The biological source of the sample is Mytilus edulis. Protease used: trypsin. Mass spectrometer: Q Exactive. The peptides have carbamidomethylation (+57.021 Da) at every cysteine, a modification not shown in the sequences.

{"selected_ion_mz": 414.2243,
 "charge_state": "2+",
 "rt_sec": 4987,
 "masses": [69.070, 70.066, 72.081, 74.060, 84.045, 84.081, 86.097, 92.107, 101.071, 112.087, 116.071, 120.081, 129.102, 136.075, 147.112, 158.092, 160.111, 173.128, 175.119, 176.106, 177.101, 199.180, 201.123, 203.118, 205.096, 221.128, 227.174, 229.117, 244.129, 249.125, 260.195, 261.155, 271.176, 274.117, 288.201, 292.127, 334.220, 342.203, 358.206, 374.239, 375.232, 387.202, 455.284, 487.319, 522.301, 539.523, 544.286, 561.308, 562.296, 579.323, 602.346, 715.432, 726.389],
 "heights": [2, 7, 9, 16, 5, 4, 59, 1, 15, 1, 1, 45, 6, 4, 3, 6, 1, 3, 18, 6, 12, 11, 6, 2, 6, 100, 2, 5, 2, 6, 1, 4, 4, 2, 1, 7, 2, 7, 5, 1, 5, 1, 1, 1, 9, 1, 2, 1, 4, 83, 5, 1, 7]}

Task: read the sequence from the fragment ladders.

The precursor's neutral mass is 826.434 Da, given m/z 414.2243 and charge 2+.

y ladder (C-terminus first), start = water + proton (19.018):
y1 175.119: +156.101 = R
y2 288.201: +113.082 = L/I
y3 375.232: +87.031 = S
y4 522.301: +147.069 = F
y5 579.323: +57.022 = G
y6 726.389: +147.066 = F
MH+ minus the last y ion: 101.05 = T

For the matched peptide, TFGFSLR, the calculated mass is 826.434 Da. The mass differences alone cannot distinguish L from I.

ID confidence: secure
Assigned peaks:
74.06 → a1
86.10 → imm. L/I
112.09 → imm. R-NH3
120.08 → imm. F
158.09 → y1-NH3
173.13 → SL-CO internal
175.12 → y1
177.10 → FG-CO internal
201.12 → SL internal
205.10 → FG internal
221.13 → a2
249.13 → b2
271.18 → y2-NH3
274.12 → GFS-H2O internal
288.20 → y2
292.13 → GFS internal
358.21 → y3-NH3
375.23 → y3
522.30 → y4
561.31 → y5-H2O
562.30 → y5-NH3
579.32 → y5
726.39 → y6